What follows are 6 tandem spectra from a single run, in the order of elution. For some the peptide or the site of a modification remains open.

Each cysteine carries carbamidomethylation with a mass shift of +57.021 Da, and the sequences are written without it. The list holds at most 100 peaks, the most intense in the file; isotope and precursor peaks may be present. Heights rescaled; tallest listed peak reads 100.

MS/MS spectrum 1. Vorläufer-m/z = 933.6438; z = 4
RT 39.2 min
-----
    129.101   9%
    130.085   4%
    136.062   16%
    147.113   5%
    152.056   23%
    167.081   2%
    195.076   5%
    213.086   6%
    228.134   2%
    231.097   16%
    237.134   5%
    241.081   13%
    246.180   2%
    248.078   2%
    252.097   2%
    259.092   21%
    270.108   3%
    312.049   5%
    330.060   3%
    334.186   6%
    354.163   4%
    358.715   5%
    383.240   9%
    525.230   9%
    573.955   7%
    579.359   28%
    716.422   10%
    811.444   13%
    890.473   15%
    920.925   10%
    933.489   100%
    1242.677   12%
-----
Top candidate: EELNGAMEHTNSNESDSS[Phospho]PGRS[Phospho]PMQAVHPVHVK
Chance of being right: 40%
Alternatives: EELNGAMEHTNSNES[Phospho]DSSPGRS[Phospho]PMQAVHPVHVK (15%); EELNGAMEHTNS[Phospho]NESDSSPGRS[Phospho]PMQAVHPVHVK (10%); EELNGAMEHTNSNESDS[Phospho]SPGRS[Phospho]PMQAVHPVHVK (10%)
Annotation for the first candidate: y1-18 at 129.101 | y1-17 at 130.085 | y1 at 147.113 | internal LN at 228.134 | a2 at 231.097 | internal VH at 237.134 | b2-18 at 241.081 | y2 at 246.180 | b2 at 259.092 | internal VHP at 334.186 | b3-18 at 354.163 | y6(2+) at 358.715 | y3 at 383.240 | b5-18 at 525.230 | y15(3+) at 573.955 | y5 at 579.359 | y6 at 716.422 | y15-98(2+) at 811.444 | y11 at 1242.677

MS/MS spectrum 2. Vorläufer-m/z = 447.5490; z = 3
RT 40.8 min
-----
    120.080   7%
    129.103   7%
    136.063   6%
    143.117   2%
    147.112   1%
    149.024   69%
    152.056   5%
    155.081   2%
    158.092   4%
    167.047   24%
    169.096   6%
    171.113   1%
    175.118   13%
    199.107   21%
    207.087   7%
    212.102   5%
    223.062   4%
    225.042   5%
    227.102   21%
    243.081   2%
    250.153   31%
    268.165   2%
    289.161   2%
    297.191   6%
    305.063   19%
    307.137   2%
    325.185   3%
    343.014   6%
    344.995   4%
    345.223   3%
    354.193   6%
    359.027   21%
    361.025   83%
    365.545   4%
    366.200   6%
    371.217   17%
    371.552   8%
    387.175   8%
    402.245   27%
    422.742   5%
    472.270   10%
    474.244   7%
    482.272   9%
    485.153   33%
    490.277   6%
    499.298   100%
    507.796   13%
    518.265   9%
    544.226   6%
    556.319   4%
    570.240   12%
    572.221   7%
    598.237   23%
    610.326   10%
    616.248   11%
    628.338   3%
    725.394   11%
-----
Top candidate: HS[Phospho]PTLPEPGGLR
Chance of being right: 99%
Alternatives: none
Annotation: internal GL-28 at 143.117 | internal PG at 155.081 | y1-17 at 158.092 | internal GL at 171.113 | y1 at 175.118 | internal PT at 199.107 | b2-98 at 207.087 | internal PGG at 212.102 | internal PE at 227.102 | b4-18(2+) at 243.081 | y5(2+) at 250.153 | b2 at 305.063 | internal PGGL at 325.185 | y3 at 345.223 | y7-18(2+) at 354.193 | y4 at 402.245 | y5-17 at 482.272 | b4-18 at 485.153 | y5 at 499.298 | b5-98 at 518.265 | b5-18 at 598.237 | y6-18 at 610.326 | b5 at 616.248 | y6 at 628.338 | y7 at 725.394

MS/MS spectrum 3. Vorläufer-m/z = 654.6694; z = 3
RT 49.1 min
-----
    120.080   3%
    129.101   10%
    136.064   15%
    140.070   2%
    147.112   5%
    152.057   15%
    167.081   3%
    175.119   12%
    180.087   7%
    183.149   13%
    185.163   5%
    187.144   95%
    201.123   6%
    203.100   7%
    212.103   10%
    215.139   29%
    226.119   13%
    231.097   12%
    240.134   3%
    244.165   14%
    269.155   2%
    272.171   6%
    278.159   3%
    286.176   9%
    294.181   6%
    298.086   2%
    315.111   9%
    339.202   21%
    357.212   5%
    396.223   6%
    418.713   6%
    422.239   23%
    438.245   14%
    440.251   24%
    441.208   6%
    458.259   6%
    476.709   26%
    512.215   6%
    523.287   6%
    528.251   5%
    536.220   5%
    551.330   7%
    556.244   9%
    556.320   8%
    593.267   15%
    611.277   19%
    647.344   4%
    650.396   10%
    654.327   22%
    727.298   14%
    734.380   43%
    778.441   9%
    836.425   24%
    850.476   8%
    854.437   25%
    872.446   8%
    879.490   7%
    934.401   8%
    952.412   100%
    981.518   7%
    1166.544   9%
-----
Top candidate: TIAATPIQTLPQSQST[Phospho]PK
Chance of being right: 60%
Alternatives: TIAATPIQTLPQSQS[Phospho]TPK (35%)
Annotation for the first candidate: y1-18 at 129.101 | y1 at 147.112 | a2 at 187.144 | b2 at 215.139 | internal PQ at 226.119 | y2 at 244.165 | b3 at 286.176 | b4-18 at 339.202 | b4 at 357.212 | b5-18 at 440.251 | internal PQSQ at 441.208 | b5 at 458.259 | y8(2+) at 476.709 | y4 at 512.215 | y6 at 727.298 | b8-18 at 778.441 | y8-98 at 854.437 | b9-18 at 879.490 | y8-18 at 934.401 | y8 at 952.412 | y10 at 1166.544

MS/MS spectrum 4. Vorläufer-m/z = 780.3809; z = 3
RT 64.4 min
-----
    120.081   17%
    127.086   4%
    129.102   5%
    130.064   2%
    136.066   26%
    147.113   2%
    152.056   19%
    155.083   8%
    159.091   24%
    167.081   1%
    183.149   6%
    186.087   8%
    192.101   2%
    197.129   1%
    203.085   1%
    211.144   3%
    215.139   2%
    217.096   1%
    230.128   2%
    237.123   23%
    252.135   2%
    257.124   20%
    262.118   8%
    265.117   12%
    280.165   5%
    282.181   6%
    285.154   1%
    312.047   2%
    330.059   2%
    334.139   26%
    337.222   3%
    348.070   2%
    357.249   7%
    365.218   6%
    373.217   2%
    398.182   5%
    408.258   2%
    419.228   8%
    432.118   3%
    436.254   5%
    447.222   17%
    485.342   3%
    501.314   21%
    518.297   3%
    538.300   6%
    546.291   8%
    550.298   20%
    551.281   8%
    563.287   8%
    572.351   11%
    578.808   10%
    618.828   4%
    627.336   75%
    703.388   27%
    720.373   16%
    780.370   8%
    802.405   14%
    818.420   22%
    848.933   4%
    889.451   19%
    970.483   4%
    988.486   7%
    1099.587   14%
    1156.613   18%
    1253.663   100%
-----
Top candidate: TYS[Phospho]LVGQAWPGPLADMAPTRK
Chance of being right: 95%
Alternatives: none
Annotation: internal PG-28 at 127.086 | y1-18 at 129.102 | y1 at 147.113 | internal PG at 155.083 | W immonium at 159.091 | internal PL-28 at 183.149 | internal GQ at 186.087 | internal MA at 203.085 | internal PL at 211.144 | a2 at 237.123 | internal PGP at 252.135 | internal GQA at 257.124 | b2 at 265.117 | internal PLA at 282.181 | internal VGQ at 285.154 | b3-98 at 334.139 | internal PGPL at 365.218 | b3 at 432.118 | internal PGPLA at 436.254 | b4-98 at 447.222 | y4 at 501.314 | b5-98 at 546.291 | y10(2+) at 550.298 | internal PGPLAD at 551.281 | y5 at 572.351 | y11(2+) at 578.808 | y12-17(2+) at 618.828 | y12(2+) at 627.336 | y6 at 703.388 | y13(2+) at 720.373 | b8-98 at 802.405 | y7 at 818.420 | y8 at 889.451 | b9-98 at 988.486 | y10 at 1099.587 | y11 at 1156.613 | y12 at 1253.663

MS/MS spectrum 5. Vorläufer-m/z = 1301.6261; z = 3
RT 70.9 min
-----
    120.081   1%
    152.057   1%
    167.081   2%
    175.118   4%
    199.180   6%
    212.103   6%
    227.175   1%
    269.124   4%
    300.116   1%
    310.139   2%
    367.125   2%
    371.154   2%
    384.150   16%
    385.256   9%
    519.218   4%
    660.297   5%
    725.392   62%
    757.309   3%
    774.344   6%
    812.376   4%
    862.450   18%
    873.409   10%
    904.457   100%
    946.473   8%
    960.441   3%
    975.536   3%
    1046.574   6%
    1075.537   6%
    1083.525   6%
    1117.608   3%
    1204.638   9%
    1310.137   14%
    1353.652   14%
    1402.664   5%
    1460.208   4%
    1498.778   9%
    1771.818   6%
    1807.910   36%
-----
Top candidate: LLPNGDYLNVSPSDAVTT[Phospho]GTPPDFFSAALHPGGEPLR
Chance of being right: 30%
Alternatives: LLPNGDYLNVSPSDAVT[Phospho]TGTPPDFFSAALHPGGEPLR (30%); LLPNGDYLNVSPSDAVTTGT[Phospho]PPDFFSAALHPGGEPLR (20%); LLPNGDYLNVSPS[Phospho]DAVTTGTPPDFFSAALHPGGEPLR (5%)
Annotation for the first candidate: F immonium at 120.081 | y1 at 175.118 | a2 at 199.180 | internal PN at 212.103 | b2 at 227.175 | internal PNG at 269.124 | internal PSD at 300.116 | internal PPD at 310.139 | internal PSDA at 371.154 | internal PNGD at 384.150 | y3 at 385.256 | internal PNGDYL at 660.297 | y7 at 725.392 | y8 at 862.450 | y17(2+) at 904.457 | y18-17(2+) at 946.473 | y9 at 975.536 | y10 at 1046.574 | y21-98(2+) at 1075.537 | y11 at 1117.608 | y12 at 1204.638 | y26-98(2+) at 1310.137 | y29-98(2+) at 1460.208 | y14 at 1498.778 | y17 at 1807.910

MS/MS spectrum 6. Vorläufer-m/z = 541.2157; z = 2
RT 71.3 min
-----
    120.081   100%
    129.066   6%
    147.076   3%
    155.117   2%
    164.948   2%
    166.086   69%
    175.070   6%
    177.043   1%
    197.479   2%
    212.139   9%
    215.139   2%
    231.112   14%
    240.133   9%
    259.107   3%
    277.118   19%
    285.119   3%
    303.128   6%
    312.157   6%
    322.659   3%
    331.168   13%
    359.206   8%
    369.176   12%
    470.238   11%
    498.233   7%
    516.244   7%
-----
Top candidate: SSQFGS[Phospho]LEF
Chance of being right: 90%
Alternatives: none
Annotation: F immonium at 120.081 | a2 at 147.076 | y1 at 166.086 | b2 at 175.070 | y2-18 at 277.118 | b3-18 at 285.119 | b3 at 303.128

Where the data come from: Sample origin: Homo sapiens. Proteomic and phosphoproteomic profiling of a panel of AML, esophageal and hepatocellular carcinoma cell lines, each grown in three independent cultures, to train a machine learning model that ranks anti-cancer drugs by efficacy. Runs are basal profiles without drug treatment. Experimental condition: material: cancer cell line. Digestion enzyme: trypsin. For these measurements the instrument was Q Exactive Plus.